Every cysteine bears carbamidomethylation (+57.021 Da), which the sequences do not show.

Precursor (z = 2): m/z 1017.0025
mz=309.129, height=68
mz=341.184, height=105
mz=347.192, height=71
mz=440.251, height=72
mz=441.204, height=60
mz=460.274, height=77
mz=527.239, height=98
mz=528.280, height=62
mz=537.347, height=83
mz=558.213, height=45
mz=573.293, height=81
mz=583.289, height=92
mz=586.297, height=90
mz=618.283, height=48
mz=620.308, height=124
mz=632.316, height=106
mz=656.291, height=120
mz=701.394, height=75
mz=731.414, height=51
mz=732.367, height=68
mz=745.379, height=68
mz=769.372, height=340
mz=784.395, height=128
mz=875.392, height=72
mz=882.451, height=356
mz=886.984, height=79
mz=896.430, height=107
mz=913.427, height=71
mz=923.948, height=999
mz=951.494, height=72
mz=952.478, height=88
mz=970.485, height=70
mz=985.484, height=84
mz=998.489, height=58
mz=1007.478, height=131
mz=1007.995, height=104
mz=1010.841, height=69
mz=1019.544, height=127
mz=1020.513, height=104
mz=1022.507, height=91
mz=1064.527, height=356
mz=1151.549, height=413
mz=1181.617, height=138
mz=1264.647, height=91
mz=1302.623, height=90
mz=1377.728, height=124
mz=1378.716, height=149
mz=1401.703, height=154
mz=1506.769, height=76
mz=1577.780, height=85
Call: VSPGDAELLSGFEVGDWVR
Reliability: 99%
PTMs: none | Molecular formula: C91H137N23O30 | Monoisotopic mass: 2031.9902 Da | Backbone bonds with an ion: 12 of 18 | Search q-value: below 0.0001 | Observed mass: 2031.990 Da
Fragment ions:
341.184  b4
460.274  y3
527.239  b6
632.316  y5
656.291  b7
745.379  y13-NH3^2
769.372  b8
882.451  b9
923.948  y17^2
951.494  b10-H2O
1007.478  y8
1007.995  precursor-H2O^2
1064.527  y9
1151.549  y10
1264.647  y11
1302.623  b13
1377.728  y12
1401.703  b14
1506.769  y13
1577.780  y14

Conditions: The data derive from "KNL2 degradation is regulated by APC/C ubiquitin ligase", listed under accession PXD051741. Taxonomy: Arabidopsis thaliana. The sample: extract: IgG bead affinity purification, in-gel tryptic digest. Enzyme used for proteolysis: trypsin. Which instrument? maXis.